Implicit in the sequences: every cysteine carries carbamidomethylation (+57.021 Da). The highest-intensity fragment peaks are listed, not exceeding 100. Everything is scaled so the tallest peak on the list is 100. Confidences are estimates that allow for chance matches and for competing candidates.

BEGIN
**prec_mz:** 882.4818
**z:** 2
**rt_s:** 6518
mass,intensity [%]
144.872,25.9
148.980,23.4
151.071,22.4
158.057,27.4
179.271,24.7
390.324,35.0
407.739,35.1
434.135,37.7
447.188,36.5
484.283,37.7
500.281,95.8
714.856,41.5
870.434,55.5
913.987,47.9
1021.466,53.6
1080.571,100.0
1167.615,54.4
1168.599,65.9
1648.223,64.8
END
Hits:
- ALLEGLSPLPSADPEVR | 0.90
PTMs: none
Elemental formula: C78H130N20O26
Precursor mass error: +1.4 ppm
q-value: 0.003
Neutral mass: 1762.949 Da
Identified fragments: 484.283 is b5 | 500.281 is y4 | 870.434 is y8 | 1080.571 is y10 | 1167.615 is y11

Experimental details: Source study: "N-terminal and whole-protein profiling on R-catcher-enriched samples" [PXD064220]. Experimental condition: organism: Homo sapiens; material: cell line lysate, R-catcher-enriched proteins; treatment: R-catcher pull-down (N-terminal arginylation binder); extract: whole-protein tryptic digest, high-pH RPLC fractionated; fraction: high-pH fraction 09. Enzymatic digestion was performed using trypsin. Spectra were acquired by HCD fragmentation; the instrument was Q Exactive.